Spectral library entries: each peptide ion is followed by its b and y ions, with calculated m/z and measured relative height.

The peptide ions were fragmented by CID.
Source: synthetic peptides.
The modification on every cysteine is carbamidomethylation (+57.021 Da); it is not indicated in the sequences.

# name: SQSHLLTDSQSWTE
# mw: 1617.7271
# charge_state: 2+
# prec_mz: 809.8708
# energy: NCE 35
#Mass	relative abundance	Annotation
249.11	22	y2
303.13	2	b3
384.21	1	b7²⁺
435.19	15	y3
440.19	5	b4
441.72	1	b8²⁺
485.24	1	b9²⁺
522.22	12	y4
549.26	3	b10²⁺
553.27	18	b5
592.78	7	b11²⁺
650.28	11	y5
666.36	61	b6
685.82	41	b12²⁺
702.33	3	y12²⁺
736.34	84	b13²⁺
737.31	100	y6
766.35	2	y13²⁺
767.40	34	b7
852.34	12	y7
882.43	57	b8
953.38	39	y8
969.46	18	b9
1066.47	10	y9
1097.52	63	b10
1179.55	4	y10
1184.55	51	b11
1316.61	1	y11
1370.63	68	b12
1403.64	6	y12
1471.68	2	b13

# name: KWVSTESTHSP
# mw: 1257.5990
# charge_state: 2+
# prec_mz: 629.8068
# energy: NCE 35
#Mass	relative abundance	Annotation
203.10	2	y2
315.18	2	b2
329.15	2	y6²⁺
340.16	1	y3
409.71	1	b7²⁺
414.25	8	b3
423.19	2	y8²⁺
441.21	8	y4
460.23	1	b8²⁺
501.28	3	b4
528.76	14	b9²⁺
572.28	100	b10²⁺
602.33	9	b5
657.28	2	y6
731.37	4	b6
758.33	2	y7
818.40	1	b7
845.36	11	y8
919.45	4	b8
944.43	9	y9
1056.51	6	b9
1130.51	14	y10
1143.54	2	b10

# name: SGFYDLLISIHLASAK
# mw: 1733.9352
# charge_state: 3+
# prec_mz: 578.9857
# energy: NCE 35
#Mass	relative abundance	Annotation
218.15	1	y2
245.16	1	y5²⁺
292.13	9	b3
305.18	1	y3
313.68	2	y6²⁺
370.23	1	y7²⁺
376.22	1	y4
413.74	9	y8²⁺
455.19	3	b4
470.28	10	y9²⁺
489.30	2	y5
526.83	8	y10²⁺
570.22	4	b5
583.37	1	y11²⁺
626.36	3	y6
640.88	35	y12²⁺
680.37	1	b12²⁺
683.30	1	b6
715.89	1	b13²⁺
722.41	100	y13²⁺
739.45	1	y7
794.92	1	b15²⁺
795.95	29	y14²⁺
796.39	19	b7
824.46	9	y15²⁺
826.48	5	y8
909.47	2	b8
939.56	2	y9
996.50	1	b9
1052.65	1	y10
1165.73	1	y11
1246.65	1	b11
1280.76	1	y12

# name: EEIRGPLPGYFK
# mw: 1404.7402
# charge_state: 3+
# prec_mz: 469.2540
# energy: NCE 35
#Mass	relative abundance	Annotation
147.11	1	y1
147.59	1	y2²⁺
229.13	1	y3²⁺
257.64	1	y4²⁺
259.09	1	b2
264.64	1	b4²⁺
293.15	1	b5²⁺
294.18	1	y2
306.16	1	y5²⁺
341.68	1	b6²⁺
362.71	1	y6²⁺
372.18	1	b3
398.22	3	b7²⁺
457.24	3	y3
514.27	8	y4
528.28	1	b4
556.79	1	b10²⁺
574.33	4	y10²⁺
585.30	1	b5
611.32	100	y5
630.32	1	b11²⁺
638.86	1	y11²⁺
682.35	1	b6
724.40	3	y6
795.44	1	b7
821.46	1	y7
878.48	1	y8
1112.57	1	b10

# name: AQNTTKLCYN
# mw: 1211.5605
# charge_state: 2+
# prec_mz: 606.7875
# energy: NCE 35
#Mass	relative abundance	Annotation
200.10	22	b2
296.12	30	y2
314.15	8	b3
322.67	2	b6²⁺
349.17	2	y5²⁺
379.21	2	b7²⁺
415.19	14	b4
450.22	5	y7²⁺
456.15	28	y3
459.23	6	b8²⁺
507.24	14	y8²⁺
516.24	15	b5
540.76	49	b9²⁺
569.24	25	y4
571.27	21	y9²⁺
644.34	19	b6
697.33	32	y5
757.42	30	b7
798.38	50	y6
899.43	33	y7
917.45	53	b8
1013.47	100	y8
1080.51	35	b9

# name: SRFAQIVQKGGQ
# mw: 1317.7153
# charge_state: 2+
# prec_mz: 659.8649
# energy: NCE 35
#Mass	relative abundance	Annotation
204.10	1	y2
244.14	6	b2
261.12	5	y3
352.20	2	b6²⁺
365.22	1	y7²⁺
389.21	41	y4
391.21	4	b3
401.73	3	b7²⁺
429.25	1	y8²⁺
462.25	10	b4
517.27	19	y5
529.81	3	b9²⁺
538.30	2	y10²⁺
558.32	34	b10²⁺
586.83	58	b11²⁺
590.30	28	b5
616.34	31	y6
616.35	31	y11²⁺
703.39	58	b6
729.43	10	y7
802.46	100	b7
857.48	3	y8
928.52	4	y9
930.52	94	b8
1058.61	26	b9
1075.59	5	y10
1115.63	2	b10
1172.65	6	b11

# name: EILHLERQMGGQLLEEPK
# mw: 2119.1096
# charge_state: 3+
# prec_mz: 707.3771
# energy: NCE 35
#Mass	relative abundance	Annotation
243.13	5	b2
244.17	30	y2
247.14	1	b4²⁺
303.68	1	b5²⁺
308.17	1	y5²⁺
356.22	6	b3
364.71	2	y6²⁺
368.21	1	b6²⁺
373.21	9	y3
446.26	4	b7²⁺
493.28	11	b4
502.25	15	y4
510.29	14	b8²⁺
551.28	3	y10²⁺
575.81	19	b9²⁺
604.32	15	b10²⁺
606.36	12	b5
615.31	26	y11²⁺
615.33	26	y5
632.83	10	b11²⁺
693.36	26	y12²⁺
696.86	23	b12²⁺
728.42	14	y6
735.40	8	b6
753.40	24	b13²⁺
757.89	73	y13²⁺
809.94	15	b14²⁺
814.43	100	y14²⁺
856.48	5	y7
874.46	25	b15²⁺
882.96	63	y15²⁺
891.50	3	b7
913.50	10	y8
938.98	75	b16²⁺
939.50	75	y16²⁺
970.52	31	y9
987.51	6	b17²⁺
1019.56	3	b8
1101.56	7	y10
1150.60	3	b9
1207.63	1	b10
1229.62	4	y11
1264.65	2	b11
1385.72	2	y12
1392.71	1	b12

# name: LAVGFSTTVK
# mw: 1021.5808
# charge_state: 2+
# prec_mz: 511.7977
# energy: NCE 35
#Mass	relative abundance	Annotation
147.11	1	y1
185.13	32	b2
246.18	1	y2
268.16	1	y5²⁺
284.20	14	b3
341.22	8	b4
347.23	2	y3
370.20	1	y7²⁺
419.74	69	y8²⁺
448.28	6	y4
455.26	2	y9²⁺
488.29	10	b5
535.31	21	y5
575.32	2	b6
676.37	1	b7
682.38	29	y6
739.40	86	y7
777.41	1	b8
838.47	100	y8
876.48	3	b9
909.50	8	y9

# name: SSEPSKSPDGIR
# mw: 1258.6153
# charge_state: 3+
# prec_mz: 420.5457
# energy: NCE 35
#Mass	relative abundance	Annotation
173.12	2	y3²⁺
175.07	4	b2
175.12	4	y1
279.16	6	y5²⁺
288.20	1	y2
304.11	5	b3
308.65	1	b6²⁺
322.67	3	y6²⁺
345.22	2	y3
352.17	1	b7²⁺
386.72	1	y7²⁺
400.69	1	b8²⁺
401.17	1	b4
430.24	2	y8²⁺
458.21	1	b9²⁺
460.25	2	y4
478.76	100	y9²⁺
486.72	1	b10²⁺
488.20	1	b5
543.26	13	b11²⁺
543.28	13	y10²⁺
557.30	3	y5
586.80	2	y11²⁺
616.29	1	b6
644.34	1	y6
703.33	2	b7
772.43	1	y7
800.38	1	b8
859.46	1	y8
915.41	1	b9
956.52	1	y9

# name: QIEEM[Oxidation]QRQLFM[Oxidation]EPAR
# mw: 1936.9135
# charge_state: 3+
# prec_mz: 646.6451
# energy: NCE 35
#Mass	relative abundance	Annotation
236.63	1	y4²⁺
242.15	3	b2
246.16	1	y2
310.15	3	y5²⁺
343.21	12	y3
371.19	1	b3
383.68	8	y6²⁺
440.22	6	y7²⁺
466.22	8	b7²⁺
472.25	13	y4
500.24	3	b4
504.25	5	y8²⁺
530.25	3	b8²⁺
582.30	17	y9²⁺
586.79	5	b9²⁺
619.29	100	y5
646.33	1	y10²⁺
660.32	2	b10²⁺
719.85	20	y11²⁺
733.84	1	b11²⁺
766.36	43	y6
775.33	2	b6
784.37	16	y12²⁺
848.89	44	y13²⁺
879.44	10	y7
882.41	2	b14²⁺
905.43	4	y14²⁺
931.43	1	b7
1007.50	4	y8
1059.49	1	b8
1163.60	1	y9
1172.57	1	b9

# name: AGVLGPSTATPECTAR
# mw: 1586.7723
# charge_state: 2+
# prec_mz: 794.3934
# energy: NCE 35
#Mass	relative abundance	Annotation
228.13	2	b3
246.16	1	y2
341.22	5	b4
347.20	2	y3
398.24	14	b5
453.21	1	y8²⁺
495.29	3	b6
503.73	1	y9²⁺
507.23	5	y4
547.25	1	y10²⁺
582.32	4	b7
595.78	32	y11²⁺
624.29	34	y12²⁺
636.28	1	y5
680.83	61	y13²⁺
683.37	9	b8
730.36	8	y14²⁺
733.33	100	y6
754.41	18	b9
758.87	1	y15²⁺
834.38	61	y7
855.46	30	b10
905.41	42	y8
952.51	1	b11
1006.46	17	y9
1081.55	4	b12
1093.49	5	y10
1190.55	90	y11
1241.58	2	b13
1247.57	58	y12
1342.63	2	b14
1360.65	3	y13
1413.67	3	b15
1459.72	1	y14

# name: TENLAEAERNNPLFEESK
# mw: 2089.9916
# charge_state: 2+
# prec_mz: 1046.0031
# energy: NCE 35
#Mass	relative abundance	Annotation
345.14	10	b3
363.19	5	y3
458.22	2	b4
492.23	15	y4
529.26	2	b5
539.26	1	y9²⁺
564.77	1	b10²⁺
617.31	5	y10²⁺
621.79	6	b11²⁺
639.30	32	y5
658.30	5	b6
670.32	3	b12²⁺
681.84	1	y11²⁺
717.35	7	y12²⁺
726.86	6	b13²⁺
729.34	3	b7
752.38	5	y6
781.88	8	y13²⁺
800.39	5	b14²⁺
817.39	7	y14²⁺
849.44	63	y7
858.38	4	b8
864.91	4	b15²⁺
873.94	7	y15²⁺
929.43	4	b16²⁺
930.96	45	y16²⁺
963.48	13	y8
972.95	6	b17²⁺
995.48	6	y17²⁺
1014.49	30	b9
1077.52	10	y9
1128.53	14	b10
1233.62	32	y10
1242.57	100	b11
1339.62	6	b12
1362.66	10	y11
1433.70	32	y12
1452.71	67	b13
1562.74	17	y13
1599.78	59	b14
1633.78	14	y14
1728.82	38	b15
1746.87	1	y15
1857.86	42	b16
1860.91	2	y16
1944.89	4	b17